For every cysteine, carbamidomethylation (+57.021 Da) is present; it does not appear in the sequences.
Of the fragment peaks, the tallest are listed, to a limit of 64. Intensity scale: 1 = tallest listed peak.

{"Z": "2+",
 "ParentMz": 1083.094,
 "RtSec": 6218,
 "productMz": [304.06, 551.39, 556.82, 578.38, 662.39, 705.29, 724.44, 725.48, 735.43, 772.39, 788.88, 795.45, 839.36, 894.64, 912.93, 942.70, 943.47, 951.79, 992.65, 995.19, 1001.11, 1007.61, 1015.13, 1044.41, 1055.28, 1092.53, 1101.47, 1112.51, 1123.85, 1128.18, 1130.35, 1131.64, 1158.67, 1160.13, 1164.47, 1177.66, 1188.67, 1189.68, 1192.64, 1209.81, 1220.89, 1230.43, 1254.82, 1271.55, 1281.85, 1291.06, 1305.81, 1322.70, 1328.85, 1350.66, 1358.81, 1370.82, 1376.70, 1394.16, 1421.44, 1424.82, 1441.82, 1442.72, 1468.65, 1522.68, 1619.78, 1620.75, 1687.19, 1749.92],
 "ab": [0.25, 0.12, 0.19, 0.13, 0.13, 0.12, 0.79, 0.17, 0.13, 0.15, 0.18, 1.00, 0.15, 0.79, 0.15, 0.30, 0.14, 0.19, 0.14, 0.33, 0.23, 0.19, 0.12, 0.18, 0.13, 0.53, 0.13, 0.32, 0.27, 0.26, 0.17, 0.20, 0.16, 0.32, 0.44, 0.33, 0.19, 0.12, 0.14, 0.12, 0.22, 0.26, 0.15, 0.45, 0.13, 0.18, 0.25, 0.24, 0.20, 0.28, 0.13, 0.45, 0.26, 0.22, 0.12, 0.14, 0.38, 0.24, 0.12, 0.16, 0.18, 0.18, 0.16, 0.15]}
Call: YVIGLNEAQLGIVAPFWFK
Chance of being right: 99%
Monoisotopic mass: 2164.1721 Da
Backbone bonds with an ion: 8 of 18
Protein: Enoyl-CoA delta isomerase 1, mitochondrial (ECI1, A0A8V0YYX3)
Position in protein: 208-226
Taxon: Gallus gallus
Stretches of unproven order: Y1-L5, N6-E7, L10-G11, P15-K19
Fragment assignments:
795.45: y6
724.44: y5
894.64: y7
1271.55: b12
1370.82: b13
1441.82: b14
1177.66: y10
1376.70: y12
1305.81: y11
1442.72: b14 13C
1007.61: y8
1619.78: y14
1620.75: y14 13C
725.48: y5 13C
1158.67: b11
772.39: b7-NH3
1424.82: b14-NH3
1358.81: y12-H2O

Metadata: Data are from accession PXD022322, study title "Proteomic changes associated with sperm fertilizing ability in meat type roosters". The material is from Gallus gallus. Conditions of this sample: material: spermatozoa. Protease used: trypsin. Which instrument? LTQ Orbitrap Velos. Fragment tolerance: 0.5 m/z.